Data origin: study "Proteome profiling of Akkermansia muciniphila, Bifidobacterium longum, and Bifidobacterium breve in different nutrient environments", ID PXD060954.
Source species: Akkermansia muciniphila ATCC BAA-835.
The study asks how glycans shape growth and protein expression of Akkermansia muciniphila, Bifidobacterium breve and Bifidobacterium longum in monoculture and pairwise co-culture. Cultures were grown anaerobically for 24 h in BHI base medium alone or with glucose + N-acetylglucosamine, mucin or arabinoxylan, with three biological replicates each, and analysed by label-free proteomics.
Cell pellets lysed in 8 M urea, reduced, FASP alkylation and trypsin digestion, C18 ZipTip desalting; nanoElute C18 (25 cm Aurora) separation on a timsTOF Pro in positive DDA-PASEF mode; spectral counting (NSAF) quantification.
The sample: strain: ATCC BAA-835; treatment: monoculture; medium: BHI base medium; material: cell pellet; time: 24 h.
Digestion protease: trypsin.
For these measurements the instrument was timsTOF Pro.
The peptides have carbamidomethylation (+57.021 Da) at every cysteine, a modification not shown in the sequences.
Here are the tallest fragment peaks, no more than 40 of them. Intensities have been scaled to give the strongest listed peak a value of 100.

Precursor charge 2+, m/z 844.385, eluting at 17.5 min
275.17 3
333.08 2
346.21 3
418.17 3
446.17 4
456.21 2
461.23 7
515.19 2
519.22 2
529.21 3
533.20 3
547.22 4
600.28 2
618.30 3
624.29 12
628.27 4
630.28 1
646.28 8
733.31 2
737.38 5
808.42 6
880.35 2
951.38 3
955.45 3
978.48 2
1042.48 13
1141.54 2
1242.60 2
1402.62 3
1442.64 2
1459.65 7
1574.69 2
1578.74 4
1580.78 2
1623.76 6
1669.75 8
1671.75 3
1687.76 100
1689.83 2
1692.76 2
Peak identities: y3 = 275.17; y4 = 346.21; y5 = 461.23; y6 = 624.29; y7 = 737.38; y8 = 808.42; y9 = 955.45; y10 = 1042.48; y11 = 1141.54; y12 = 1242.60; y13 = 1402.62; y14 = 1459.65; y15 = 1574.69; b4 = 446.17; b5 = 547.22; b6 = 646.28; b7 = 733.31; b8 = 880.35; b9 = 951.38; y10-64 = 978.48; b5-18 = 529.21; b6-18 = 628.27; a4 = 418.17; a5 = 519.22; parent = 1687.76; int DGC = 333.08
Peptide candidates:
1. LDGCTVSM(ox)ALYDAAGK (99%)
Mods: oxidation on M8
Chemical formula: C70H114N18O26S2
Intensity explained: 83%
Backbone bonds with an ion: 13 of 15
Observed mass: 1686.755 Da